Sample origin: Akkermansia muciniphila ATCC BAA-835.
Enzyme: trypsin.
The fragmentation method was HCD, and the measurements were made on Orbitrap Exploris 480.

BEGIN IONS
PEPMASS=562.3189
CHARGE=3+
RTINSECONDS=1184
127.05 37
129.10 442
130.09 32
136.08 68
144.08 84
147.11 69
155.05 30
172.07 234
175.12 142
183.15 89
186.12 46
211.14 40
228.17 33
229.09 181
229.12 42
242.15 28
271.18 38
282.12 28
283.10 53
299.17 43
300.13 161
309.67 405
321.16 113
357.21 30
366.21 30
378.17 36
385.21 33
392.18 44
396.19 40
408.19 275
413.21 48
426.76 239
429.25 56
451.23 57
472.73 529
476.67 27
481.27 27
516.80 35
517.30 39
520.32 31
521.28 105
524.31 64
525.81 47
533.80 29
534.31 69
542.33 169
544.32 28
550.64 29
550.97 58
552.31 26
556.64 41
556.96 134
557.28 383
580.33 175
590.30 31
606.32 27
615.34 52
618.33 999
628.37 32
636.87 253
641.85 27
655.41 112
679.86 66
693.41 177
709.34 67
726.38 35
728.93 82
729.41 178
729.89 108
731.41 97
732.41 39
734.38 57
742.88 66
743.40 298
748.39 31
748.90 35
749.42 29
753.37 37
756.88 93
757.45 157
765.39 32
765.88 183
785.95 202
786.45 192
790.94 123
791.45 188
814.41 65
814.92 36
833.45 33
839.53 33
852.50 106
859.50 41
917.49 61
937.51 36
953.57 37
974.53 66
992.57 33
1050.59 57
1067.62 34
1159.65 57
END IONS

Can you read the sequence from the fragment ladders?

Precursor m/z = 562.3189, charge = 3+, neutral mass = 1683.935 Da.

Start at 19.018 (water plus a proton) and follow the y series from the C-terminus:
y1 147.11: +128.09 = K
y(n) 321.16: +174.05 = a gap (could be A + C, or S + S, in either order)
y(n) 408.19: +87.03 = S
y(n) 521.28: +113.09 = L/I
y(n) 618.33: +97.05 = P
y(n) 731.41: +113.08 = L/I
y(n) 859.50: +128.09 = K
y(n) 974.53: +115.03 = D
y(n) 1159.65: +185.12 = a gap (could be G + K, in either order)
Last y ion to MH+: 525.29 = a gap that this step does not resolve

b fragments, read from the N-terminus, starting with one proton (1.007):
b2 172.07: +171.06 = a gap (could be G + N, in either order)
b3 229.09: +57.02 = G
b4 300.13: +71.04 = A
b5 413.21: +113.08 = L/I
b(n) 1067.62: +654.41 = a gap that this step does not resolve

Across the two ladders, b 413.21 to the complement of y 1159.65: 113.09 = L/I

Putting the steps together: <171.06>GALL<185.12>DKLPLS<174.05>K. This is not a full sequence. Any L could be I.

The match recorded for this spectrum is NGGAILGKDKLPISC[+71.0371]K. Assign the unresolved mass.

The gap of 171.06 is NG, calculated 171.064.
The gap of 185.12 is GK, calculated 185.116.
The gap of 174.05 is C[+71.0371], calculated 174.046.
The peptide's calculated mass is 1683.934 Da.

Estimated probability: 0.90
Peak assignments:
147.11	y1
321.16	y2
408.19	y3
521.28	y4
618.33	y5
309.67	y5++
731.41	y6
366.21	y6++
859.50	y7
974.53	y8
1159.65	y10
580.33	y10++
636.87	y11++
693.41	y12++
728.93	y13++
757.45	y14++
785.95	y15++
172.07	b2
229.09	b3
300.13	b4
413.21	b5
1067.62	b11
534.31	b11++
129.10	y1-H2O
130.09	y1-NH3
155.05	b2-NH3
282.12	b4-H2O
283.10	b4-NH3
396.19	b5-NH3
937.51	b10-NH3
1050.59	b11-NH3
525.81	b11-NH3++
144.08	a2
556.64	prec-NH3+++
183.15	internal LP-CO
186.12	internal GK
211.14	internal LP
242.15	internal GAI
299.17	internal GGAI
357.21	internal DKL
429.25	internal GKDK